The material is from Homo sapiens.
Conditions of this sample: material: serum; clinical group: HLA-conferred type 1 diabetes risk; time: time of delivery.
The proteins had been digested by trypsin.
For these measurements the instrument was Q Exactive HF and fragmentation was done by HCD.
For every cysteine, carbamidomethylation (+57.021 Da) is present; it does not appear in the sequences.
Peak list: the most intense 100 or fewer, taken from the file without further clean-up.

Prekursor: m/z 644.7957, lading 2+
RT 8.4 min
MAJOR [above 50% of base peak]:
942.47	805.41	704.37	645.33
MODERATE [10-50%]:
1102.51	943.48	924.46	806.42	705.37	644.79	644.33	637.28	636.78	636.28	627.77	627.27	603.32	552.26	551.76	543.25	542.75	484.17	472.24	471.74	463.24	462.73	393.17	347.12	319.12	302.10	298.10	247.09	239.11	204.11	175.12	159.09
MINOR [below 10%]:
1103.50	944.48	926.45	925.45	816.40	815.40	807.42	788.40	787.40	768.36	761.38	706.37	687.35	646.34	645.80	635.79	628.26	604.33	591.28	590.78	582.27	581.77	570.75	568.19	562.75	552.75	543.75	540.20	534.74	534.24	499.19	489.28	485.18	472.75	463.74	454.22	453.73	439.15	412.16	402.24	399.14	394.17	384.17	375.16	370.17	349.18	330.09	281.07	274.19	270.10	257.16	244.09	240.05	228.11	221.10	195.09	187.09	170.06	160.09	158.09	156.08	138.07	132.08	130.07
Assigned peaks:
mz,ion
158.09,y1-NH3
159.09,immonium W
160.09,immonium W isotope
175.12,y1
221.10,internal HT-H2O
239.11,internal HT
257.16,y2-NH3
270.10,internal CH-CO
274.19,y2
298.10,internal CH
319.12,a2
347.12,b2
399.14,internal CHT
402.24,y3
462.73,y8-H2O^2
463.24,y8-H2O^2 isotope
463.74,y8-H2O^2 2nd isotope
471.74,y8^2
472.24,y8^2 isotope
472.75,y8^2 2nd isotope
484.17,b3
485.18,b3 isotope
489.28,y4
542.75,y9-H2O^2
551.76,y9^2
552.26,y9^2 isotope
552.75,y9^2 2nd isotope
603.32,y5
604.33,y5 isotope
635.79,prec-H2O^2
636.28,prec-NH3^2
636.78,prec-NH3^2 isotope
637.28,prec-NH3^2 2nd isotope
644.79,prec^2
704.37,y6
705.37,y6 isotope
706.37,y6 2nd isotope
787.40,y7-H2O
805.41,y7
806.42,y7 isotope
807.42,y7 2nd isotope
924.46,y8-H2O
925.45,y8-NH3
926.45,y8-NH3 isotope
942.47,y8
943.48,y8 isotope
944.48,y8 2nd isotope
1102.51,y9
1103.50,y9 isotope
Peptide candidates:
  WCHTTNSQVR | 0.99
Modifications: only the fixed ones | Molecular formula: C53H81N19O17S | Mass error: -0.8 ppm | Cleavages seen: 9 of 9 | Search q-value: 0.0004 | Protein: Plasminogen (PLG, P00747) | Residues whose order the peaks leave open: none